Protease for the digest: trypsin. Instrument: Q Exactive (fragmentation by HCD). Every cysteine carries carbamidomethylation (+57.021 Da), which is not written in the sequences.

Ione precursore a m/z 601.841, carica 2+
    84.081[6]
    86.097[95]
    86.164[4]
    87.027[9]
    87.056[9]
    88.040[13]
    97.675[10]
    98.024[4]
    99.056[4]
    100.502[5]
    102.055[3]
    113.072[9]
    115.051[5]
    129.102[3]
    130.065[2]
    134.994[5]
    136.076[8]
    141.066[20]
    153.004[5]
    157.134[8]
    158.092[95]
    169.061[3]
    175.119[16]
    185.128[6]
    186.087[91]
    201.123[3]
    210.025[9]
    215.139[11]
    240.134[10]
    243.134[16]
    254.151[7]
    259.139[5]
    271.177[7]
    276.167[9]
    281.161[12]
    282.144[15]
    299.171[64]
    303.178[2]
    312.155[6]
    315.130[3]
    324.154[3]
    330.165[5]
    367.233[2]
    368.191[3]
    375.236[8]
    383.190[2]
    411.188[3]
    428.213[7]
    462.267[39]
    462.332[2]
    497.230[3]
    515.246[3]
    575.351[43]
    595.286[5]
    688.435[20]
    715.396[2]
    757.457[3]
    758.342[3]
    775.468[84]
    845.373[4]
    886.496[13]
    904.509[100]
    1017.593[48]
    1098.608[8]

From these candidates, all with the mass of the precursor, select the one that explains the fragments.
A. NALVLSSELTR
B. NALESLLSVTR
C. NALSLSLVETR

B
b and y ions that find a matching peak: 6 for A, 13 for B and 6 for C.

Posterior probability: 99%
Annotation: y_1 +R 175.119 | y_2 +T 276.167 | y_3 +V 375.236 | y_4 +S 462.267 | y_5 +L 575.351 | y_6 +L 688.435 | y_7 +S 775.468 | y_8 +E 904.509 | y_9 +L 1017.593 | b_2 +NA 186.087 | b_3 +L 299.171 | b_4 +E 428.213 | b_5 +S 515.246 | y_2-NH3 259.139 | y_7-H2O 757.457 | y_8-H2O 886.496 | b_2-NH3 169.061 | b_3-H2O 281.161 | b_3-NH3 282.144 | b_4-NH3 411.188 | a_1 87.056 | a_2 158.092 | a_3 271.177 | int AL-CO 157.134 | int AL 185.128 | int SL 201.123 | int LE-CO 215.139 | int LE 243.134 | int LES-H2O 312.155 | int LES 330.165 | Imm-L/I 86.097 | Imm-E 102.055